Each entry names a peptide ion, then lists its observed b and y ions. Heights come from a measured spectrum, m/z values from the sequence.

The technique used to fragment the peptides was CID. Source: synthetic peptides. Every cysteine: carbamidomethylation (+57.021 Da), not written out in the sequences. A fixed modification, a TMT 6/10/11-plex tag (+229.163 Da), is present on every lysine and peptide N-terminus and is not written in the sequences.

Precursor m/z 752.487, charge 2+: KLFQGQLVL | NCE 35
488.32 (4.0%) [b4^2]
516.83 (1.0%) [b5^2]
580.86 (33.0%) [b6^2]
587.43 (2.0%) [b1]
637.41 (82.0%) [b7^2]
686.94 (100.0%) [b8^2]
700.51 (1.0%) [b2]
847.58 (2.0%) [b3]
975.64 (2.0%) [b4]
1032.66 (1.0%) [b5]
1160.72 (2.0%) [b6]
1273.80 (1.0%) [b7]

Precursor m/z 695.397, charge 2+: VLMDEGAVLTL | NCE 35
233.15 (26.7%) [y2]
346.23 (26.7%) [y3]
445.30 (13.3%) [y4]
573.36 (20.0%) [y6]
945.49 (46.7%) [b7]
1044.56 (100.0%) [b8]
1157.64 (73.3%) [b9]

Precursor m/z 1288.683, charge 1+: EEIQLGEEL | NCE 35
359.21 (1.0%) [b1]
488.26 (29.0%) [b2]
601.34 (31.0%) [b3]
729.40 (78.0%) [b4]
842.48 (64.0%) [b5]
899.50 (30.0%) [b6]
1028.55 (77.0%) [b7]
1157.59 (100.0%) [b8]

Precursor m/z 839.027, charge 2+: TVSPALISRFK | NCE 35
331.22 (33.0%) [b1]
376.28 (13.0%) [y1]
430.29 (36.0%) [b2]
517.32 (48.0%) [b3]
523.34 (14.0%) [y2]
577.86 (13.0%) [b9^2]
580.87 (10.0%) [y8^2]
624.39 (9.0%) [y9^2]
651.39 (5.0%) [b10^2]
673.92 (11.0%) [y10^2]
679.45 (5.0%) [y3]
685.41 (15.0%) [b5]
766.48 (22.0%) [y4]
798.49 (24.0%) [b6]
879.56 (17.0%) [y5]
911.58 (15.0%) [b7]
992.65 (10.0%) [y6]
998.61 (4.0%) [b8]
1063.68 (8.0%) [y7]
1154.71 (9.0%) [b9]
1160.74 (100.0%) [y8]
1247.77 (72.0%) [y9]
1301.78 (8.0%) [b10]
1346.84 (38.0%) [y10]

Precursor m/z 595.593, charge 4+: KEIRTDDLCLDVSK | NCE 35
358.74 (1.0%) [b2^2]
376.28 (10.0%) [y1]
401.25 (6.0%) [b6^3]
439.59 (13.0%) [b7^3]
463.31 (43.0%) [y2]
477.29 (2.0%) [b8^3]
530.63 (26.0%) [b9^3]
562.38 (13.0%) [y3]
568.32 (22.0%) [b10^3]
601.37 (2.0%) [b6^2]
606.67 (100.0%) [b11^3]
639.69 (49.0%) [b12^3]
658.88 (6.0%) [b7^2]
668.70 (11.0%) [b13^3]
677.40 (15.0%) [y4]
715.42 (2.0%) [b8^2]
716.47 (3.0%) [b2]
790.49 (4.0%) [y5]
795.44 (10.0%) [b9^2]
832.45 (1.0%) [y12^2]
851.98 (8.0%) [b10^2]
909.50 (34.0%) [b11^2]
959.03 (1.0%) [b12^2]
1063.60 (1.0%) [y7]